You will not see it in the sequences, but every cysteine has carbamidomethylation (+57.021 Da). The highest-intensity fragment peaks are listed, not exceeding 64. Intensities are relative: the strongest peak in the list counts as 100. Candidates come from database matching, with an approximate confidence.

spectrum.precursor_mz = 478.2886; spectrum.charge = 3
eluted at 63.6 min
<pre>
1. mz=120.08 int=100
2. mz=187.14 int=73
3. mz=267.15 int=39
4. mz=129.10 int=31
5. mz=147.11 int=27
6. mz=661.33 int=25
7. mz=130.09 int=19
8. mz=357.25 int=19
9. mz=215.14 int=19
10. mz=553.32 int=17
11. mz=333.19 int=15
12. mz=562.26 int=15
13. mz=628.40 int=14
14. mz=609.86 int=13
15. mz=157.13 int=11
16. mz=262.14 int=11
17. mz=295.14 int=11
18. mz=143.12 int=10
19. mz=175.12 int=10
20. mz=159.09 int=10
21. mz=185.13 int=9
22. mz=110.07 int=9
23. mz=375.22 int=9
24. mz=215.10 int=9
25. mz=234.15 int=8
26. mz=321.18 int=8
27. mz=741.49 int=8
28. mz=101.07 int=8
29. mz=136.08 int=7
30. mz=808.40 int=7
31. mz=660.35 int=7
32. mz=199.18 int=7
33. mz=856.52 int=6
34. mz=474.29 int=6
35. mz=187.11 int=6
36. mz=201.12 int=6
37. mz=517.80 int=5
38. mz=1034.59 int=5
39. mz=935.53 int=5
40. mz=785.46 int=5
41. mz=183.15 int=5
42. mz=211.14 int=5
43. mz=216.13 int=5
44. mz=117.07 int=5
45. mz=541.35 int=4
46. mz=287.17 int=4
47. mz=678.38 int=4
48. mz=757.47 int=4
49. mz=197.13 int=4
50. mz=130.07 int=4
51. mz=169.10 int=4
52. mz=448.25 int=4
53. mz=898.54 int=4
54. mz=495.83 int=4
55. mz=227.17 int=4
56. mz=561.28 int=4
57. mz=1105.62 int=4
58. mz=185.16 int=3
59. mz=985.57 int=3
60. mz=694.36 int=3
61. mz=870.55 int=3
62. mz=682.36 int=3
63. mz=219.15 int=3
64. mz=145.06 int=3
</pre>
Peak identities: y1+ +K (147.11), y2+ +S (234.15), y3+ +S (321.18), y6+ +PFI (678.38), y8+ +TR (935.53), y9+ +V (1034.59), y9++ (517.80), y10++ +A (553.32), y11++ +L (609.86), b2+ +TI (215.14), y1-H2O+ (129.10), y1-NH3+ (130.09), y2-H2O+ (216.13), b2-H2O+ (197.13), a2+ (187.14), internal LA-CO (157.13), internal LA (185.13), internal IL-CO (199.18), internal VT (201.12), internal IL (227.17), immonium F (120.08)
Top candidate: TILAVTRPFISSK
How sure: 90%
Close rivals: TLLAVTRPFISSK - 10%
I/L variants: identical fragment masses.
Mass error: -0.7 ppm
Bonds covered: 8 of 12
Measured neutral mass: 1431.844 Da
Order taken from the database: T1-I2, T6-R7, P8-I10

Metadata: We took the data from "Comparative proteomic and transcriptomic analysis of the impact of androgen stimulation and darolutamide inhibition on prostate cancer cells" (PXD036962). The sample was sourced from Homo sapiens. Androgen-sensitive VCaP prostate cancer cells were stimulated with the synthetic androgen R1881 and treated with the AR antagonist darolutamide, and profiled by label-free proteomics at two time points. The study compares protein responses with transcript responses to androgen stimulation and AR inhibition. The enzyme used for digestion was trypsin. For these measurements the instrument was Q Exactive Plus and fragmentation was done by HCD.